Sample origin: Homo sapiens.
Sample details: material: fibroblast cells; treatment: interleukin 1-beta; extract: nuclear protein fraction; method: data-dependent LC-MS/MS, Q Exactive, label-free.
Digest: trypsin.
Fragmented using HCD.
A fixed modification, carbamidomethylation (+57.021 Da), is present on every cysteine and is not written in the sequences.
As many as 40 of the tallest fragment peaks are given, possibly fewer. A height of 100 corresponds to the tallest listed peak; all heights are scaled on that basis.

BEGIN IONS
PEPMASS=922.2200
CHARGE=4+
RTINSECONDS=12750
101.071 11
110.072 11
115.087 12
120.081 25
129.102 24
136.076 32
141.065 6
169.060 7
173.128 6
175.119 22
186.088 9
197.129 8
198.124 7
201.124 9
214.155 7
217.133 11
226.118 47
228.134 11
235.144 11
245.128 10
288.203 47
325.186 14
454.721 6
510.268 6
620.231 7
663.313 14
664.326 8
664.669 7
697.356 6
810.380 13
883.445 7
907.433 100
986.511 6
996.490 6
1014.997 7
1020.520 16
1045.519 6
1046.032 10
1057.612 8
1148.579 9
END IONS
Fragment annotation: 175.119 y1+ +R | 288.203 y2+ +L | 663.313 y5+ +MED | 810.380 y6+ +F | 907.433 y7+ +P | 1020.520 y8+ +L | 1148.579 y9+ +Q | 186.088 b2+ +AN | 510.268 b5+ +PQV | 169.060 b2-NH3+ | 198.124 internal PQ-CO | 217.133 internal FP-CO | 226.118 internal PQ | 228.134 internal QV | 245.128 internal FP | 325.186 internal PQV | 101.071 imm Q | 110.072 imm H | 120.081 imm F | 136.076 imm Y
Suggested sequence: ANPQVGVAFPHIKHNYECLVYVQLPFMEDLR picked at isotope +1
Posterior probability: 0.90
Other candidates: n/a
Calculated mass: 3683.8381 Da; Matched intensity: 72%; Taxon: Homo sapiens; Neutral mass: 3684.851 Da (M+1 peak); Residues the ladder does not order: A1-N2, P3-V5, G6-V22, M27-D29